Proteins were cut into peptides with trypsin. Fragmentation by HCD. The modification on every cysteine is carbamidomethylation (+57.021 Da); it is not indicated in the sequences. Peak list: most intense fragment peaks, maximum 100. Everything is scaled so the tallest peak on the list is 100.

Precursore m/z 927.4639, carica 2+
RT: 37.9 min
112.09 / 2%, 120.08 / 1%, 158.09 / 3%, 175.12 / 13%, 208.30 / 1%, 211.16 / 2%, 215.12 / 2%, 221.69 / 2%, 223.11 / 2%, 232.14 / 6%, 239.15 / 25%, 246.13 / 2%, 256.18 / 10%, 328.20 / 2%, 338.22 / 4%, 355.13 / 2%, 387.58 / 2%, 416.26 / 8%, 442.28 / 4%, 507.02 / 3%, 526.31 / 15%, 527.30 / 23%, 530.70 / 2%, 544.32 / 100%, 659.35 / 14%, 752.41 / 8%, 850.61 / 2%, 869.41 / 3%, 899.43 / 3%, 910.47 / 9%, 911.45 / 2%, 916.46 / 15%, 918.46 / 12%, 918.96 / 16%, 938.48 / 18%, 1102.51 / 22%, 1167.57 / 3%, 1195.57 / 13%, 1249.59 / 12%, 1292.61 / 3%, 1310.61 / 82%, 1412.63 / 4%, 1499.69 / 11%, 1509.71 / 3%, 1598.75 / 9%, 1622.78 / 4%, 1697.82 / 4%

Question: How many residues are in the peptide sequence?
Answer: The peptide has 16 residues.

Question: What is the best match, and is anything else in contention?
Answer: VRVSYFGEQEDQALGR, probability 0.99

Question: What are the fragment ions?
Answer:
mz,ion
544.32,y(5)
1310.61,b(11)
239.15,b(2)-NH3
527.30,y(5)-NH3
1102.51,y(10)
938.48,b(8)
918.96,parent-NH3^2
916.46,y(8)
659.35,y(6)
1195.57,b(10)
175.12,y(1)
1249.59,y(11)
918.46,parent-H2O^2
1499.69,y(13)
256.18,b(2)
1598.75,y(14)
752.41,b(6)
416.26,y(4)
232.14,y(2)
338.22,b(3)-NH3
442.28,b(4)
1412.63,y(12)
1622.78,b(14)
1292.61,b(11)-H2O
158.09,y(1)-NH3
899.43,y(8)-NH3
869.41,y(15)-NH3^2
1509.71,b(13)
215.12,y(2)-NH3
112.09,immonium R-NH3
328.20,y(3)-NH3
120.08,immonium F